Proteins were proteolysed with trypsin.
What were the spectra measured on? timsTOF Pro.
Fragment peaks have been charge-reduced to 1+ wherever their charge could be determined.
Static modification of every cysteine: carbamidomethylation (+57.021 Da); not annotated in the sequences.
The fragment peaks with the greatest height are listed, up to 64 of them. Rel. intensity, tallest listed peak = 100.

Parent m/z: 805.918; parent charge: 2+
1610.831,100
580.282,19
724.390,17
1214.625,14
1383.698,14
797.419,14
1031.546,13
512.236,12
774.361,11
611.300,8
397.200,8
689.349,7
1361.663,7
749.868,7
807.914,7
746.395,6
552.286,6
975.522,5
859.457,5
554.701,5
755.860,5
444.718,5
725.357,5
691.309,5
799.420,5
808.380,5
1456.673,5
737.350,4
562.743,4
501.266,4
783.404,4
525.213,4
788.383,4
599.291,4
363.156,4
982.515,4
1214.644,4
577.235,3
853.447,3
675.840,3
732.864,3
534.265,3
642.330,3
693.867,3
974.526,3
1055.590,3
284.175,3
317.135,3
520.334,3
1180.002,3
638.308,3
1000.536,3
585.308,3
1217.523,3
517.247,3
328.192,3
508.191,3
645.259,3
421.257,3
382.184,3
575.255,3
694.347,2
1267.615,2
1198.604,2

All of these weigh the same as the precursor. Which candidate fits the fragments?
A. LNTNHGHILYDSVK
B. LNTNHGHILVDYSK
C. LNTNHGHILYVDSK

LNTNHGHILVDYSK, candidate B.

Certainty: confident, 99%
Peak identities: GHIL internal (421.257), y4+ (512.236), a5+ (552.286), b5+ (580.282), y5+ (611.300), b12++ (689.349), y6+ (724.390), b13++ (732.864), b7+ (774.361), y8+ (974.526), b9-H2O+ (982.515), b9+ (1000.536), y9+ (1031.546), b11+ (1214.625), y12+ (1383.698), p+ (1610.831)